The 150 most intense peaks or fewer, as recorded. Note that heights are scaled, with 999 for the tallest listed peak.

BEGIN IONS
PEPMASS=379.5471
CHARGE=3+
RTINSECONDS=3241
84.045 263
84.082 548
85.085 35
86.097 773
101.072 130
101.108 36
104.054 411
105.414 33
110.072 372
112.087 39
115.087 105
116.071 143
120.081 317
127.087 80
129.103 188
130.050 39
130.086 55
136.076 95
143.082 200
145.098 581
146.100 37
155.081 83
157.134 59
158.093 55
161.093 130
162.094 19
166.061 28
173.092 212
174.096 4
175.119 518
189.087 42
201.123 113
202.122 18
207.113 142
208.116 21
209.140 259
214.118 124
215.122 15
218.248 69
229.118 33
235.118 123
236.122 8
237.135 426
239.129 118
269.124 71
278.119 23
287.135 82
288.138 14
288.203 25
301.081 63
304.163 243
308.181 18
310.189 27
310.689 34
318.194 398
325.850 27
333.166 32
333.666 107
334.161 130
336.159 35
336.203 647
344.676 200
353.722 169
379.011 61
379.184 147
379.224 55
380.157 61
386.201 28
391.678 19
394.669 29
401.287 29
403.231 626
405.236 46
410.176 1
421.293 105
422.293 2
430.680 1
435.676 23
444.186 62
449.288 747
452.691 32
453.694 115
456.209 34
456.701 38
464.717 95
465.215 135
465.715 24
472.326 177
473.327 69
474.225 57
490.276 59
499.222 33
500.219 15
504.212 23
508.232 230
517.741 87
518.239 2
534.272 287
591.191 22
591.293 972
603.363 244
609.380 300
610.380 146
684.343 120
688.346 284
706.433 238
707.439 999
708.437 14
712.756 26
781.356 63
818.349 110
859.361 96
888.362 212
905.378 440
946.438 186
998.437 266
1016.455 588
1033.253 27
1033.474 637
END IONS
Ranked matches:
1. HVVLPGMVER (99%)
PTMs: none
Molecular formula: C50H85N15O13S
Calculated mass: 1135.6172 Da
Precursor error: +2.0 ppm
Explained intensity: 44%
From protein: Inactive hydroxysteroid dehydrogenase-like protein 1 (HSDL1, Q3SXM5)
Order taken from the database: H1-V2
Labelled peaks: y5 591.293 | imm. L/I 86.097 | b4 449.288 | b3 336.203 | y3 403.231 | y1 175.119 | b2 237.135 | imm. M 104.054 | b3-18 318.194 | imm. H 110.072 | y4 534.272 | y6 688.346 | imm. E-18 84.045 | a2 209.140 | b6 603.363 | y2 304.163 | y6^2 344.676 | VE-28 internal 201.123 | a4 421.293 | PG internal 155.081 | y2-17 287.135 | PG-28 internal 127.087 | y1-17 158.093 | imm. R-17 112.087 | VE internal 229.118 | y3-17 386.201 | GMV internal 288.138 | a4 M+1 422.293

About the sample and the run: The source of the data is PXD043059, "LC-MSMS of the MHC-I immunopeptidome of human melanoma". This one is from Homo sapiens. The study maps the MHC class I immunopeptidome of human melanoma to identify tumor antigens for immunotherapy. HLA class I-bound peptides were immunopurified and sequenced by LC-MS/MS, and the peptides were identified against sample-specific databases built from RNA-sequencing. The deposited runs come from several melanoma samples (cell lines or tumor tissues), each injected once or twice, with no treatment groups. The peptides under study were measured in the absence of a protease digestion step. Spectra from orbitrap.